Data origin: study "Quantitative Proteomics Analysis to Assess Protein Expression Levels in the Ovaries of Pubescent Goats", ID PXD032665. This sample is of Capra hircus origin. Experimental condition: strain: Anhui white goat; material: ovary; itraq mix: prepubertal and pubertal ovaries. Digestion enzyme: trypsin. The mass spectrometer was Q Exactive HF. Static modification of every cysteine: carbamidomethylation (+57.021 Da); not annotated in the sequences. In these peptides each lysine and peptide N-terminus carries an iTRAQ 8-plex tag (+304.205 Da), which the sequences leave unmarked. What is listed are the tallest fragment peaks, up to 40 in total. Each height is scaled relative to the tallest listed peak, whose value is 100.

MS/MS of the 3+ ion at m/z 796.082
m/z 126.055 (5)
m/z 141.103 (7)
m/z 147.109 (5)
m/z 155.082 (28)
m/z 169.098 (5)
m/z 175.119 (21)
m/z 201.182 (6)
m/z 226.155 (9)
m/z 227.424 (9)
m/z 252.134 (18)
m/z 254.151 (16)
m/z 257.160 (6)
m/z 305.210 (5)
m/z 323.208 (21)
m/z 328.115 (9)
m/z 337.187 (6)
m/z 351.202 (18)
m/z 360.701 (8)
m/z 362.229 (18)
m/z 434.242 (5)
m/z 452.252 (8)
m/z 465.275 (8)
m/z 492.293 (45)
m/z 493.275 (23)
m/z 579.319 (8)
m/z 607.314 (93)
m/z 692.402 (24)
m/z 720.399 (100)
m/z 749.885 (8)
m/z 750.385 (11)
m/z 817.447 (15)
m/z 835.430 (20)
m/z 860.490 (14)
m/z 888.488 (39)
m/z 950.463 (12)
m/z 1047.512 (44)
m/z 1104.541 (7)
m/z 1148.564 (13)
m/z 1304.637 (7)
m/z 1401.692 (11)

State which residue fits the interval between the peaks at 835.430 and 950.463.
The spacing of 115.033 matches aspartate (D), whose residue mass is 115.027.

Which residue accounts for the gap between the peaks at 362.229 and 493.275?
Gap: 131.046 | Match: methionine (M) | Residue mass: 131.040

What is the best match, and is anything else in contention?
GMNLPAPPGVTPDDLDAFVR, 99%

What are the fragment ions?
[(720.399, "b4"), (607.314, "b3"), (492.293, "y4"), (1047.512, "y9"), (888.488, "b6"), (155.082, "int PG"), (692.402, "a4"), (493.275, "b2"), (175.119, "y1"), (835.430, "y7"), (362.229, "b1"), (252.134, "int PPG"), (351.202, "int PPGV"), (254.151, "int PGV"), (817.447, "b5"), (860.490, "a6"), (1148.564, "y10"), (950.463, "y8"), (1401.692, "y13"), (750.385, "y14++ isotope"), (328.115, "int PDD"), (465.275, "a2"), (749.885, "y14++"), (579.319, "a3"), (360.701, "y6++"), (452.252, "int PPGVT"), (1304.637, "y12"), (141.103, "int PA-CO"), (257.160, "y2-NH3"), (169.098, "int PA"), (305.210, "intact tag")]

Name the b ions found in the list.
b1, b2, b3, b4, b5 and b6.